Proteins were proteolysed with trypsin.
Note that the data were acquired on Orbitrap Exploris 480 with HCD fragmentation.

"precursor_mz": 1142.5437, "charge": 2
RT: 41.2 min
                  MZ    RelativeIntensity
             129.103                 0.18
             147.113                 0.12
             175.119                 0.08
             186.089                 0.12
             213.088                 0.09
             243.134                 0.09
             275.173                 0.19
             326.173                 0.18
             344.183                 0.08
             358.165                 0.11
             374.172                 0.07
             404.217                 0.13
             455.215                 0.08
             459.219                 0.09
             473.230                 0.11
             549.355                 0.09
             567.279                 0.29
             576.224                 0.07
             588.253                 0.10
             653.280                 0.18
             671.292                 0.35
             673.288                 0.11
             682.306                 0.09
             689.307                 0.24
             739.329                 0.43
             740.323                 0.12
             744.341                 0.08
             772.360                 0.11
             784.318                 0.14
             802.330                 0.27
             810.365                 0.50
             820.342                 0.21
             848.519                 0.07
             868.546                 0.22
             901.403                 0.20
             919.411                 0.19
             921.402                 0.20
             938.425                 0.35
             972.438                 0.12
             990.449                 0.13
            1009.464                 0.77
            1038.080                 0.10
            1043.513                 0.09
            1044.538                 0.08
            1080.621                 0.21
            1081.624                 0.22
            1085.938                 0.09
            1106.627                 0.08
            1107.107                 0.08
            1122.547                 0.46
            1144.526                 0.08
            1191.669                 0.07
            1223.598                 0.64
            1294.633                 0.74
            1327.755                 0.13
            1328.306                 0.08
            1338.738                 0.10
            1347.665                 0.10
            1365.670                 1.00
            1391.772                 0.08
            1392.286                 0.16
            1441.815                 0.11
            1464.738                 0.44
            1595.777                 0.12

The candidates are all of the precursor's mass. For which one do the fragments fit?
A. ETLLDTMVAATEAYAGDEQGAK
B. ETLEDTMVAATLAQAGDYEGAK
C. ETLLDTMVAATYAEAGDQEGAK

Select B (ETLEDTMVAATLAQAGDYEGAK).

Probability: 0.99
Ion assignments: {"y1": 147.113, "y3": 275.173, "y4": 404.217, "y5": 567.279, "y6": 682.306, "y7": 739.329, "y8": 810.365, "y9": 938.425, "y10": 1009.464, "y11": 1122.547, "y12": 1223.598, "y13": 1294.633, "y14": 1365.670, "y15": 1464.738, "y16": 1595.777, "b3": 344.183, "b4": 473.230, "b5": 588.253, "b6": 689.307, "b7": 820.342, "b8": 919.411, "b9": 990.449, "y1-H2O": 129.103, "y9-NH3": 921.402, "y14-H2O": 1347.665, "b2-H2O": 213.088, "b3-H2O": 326.173, "b4-H2O": 455.215, "b6-H2O": 671.292, "b7-H2O": 802.330, "b8-H2O": 901.403, "b9-H2O": 972.438, "b11-H2O": 1144.526, "internal LE": 243.134, "internal LED": 358.165}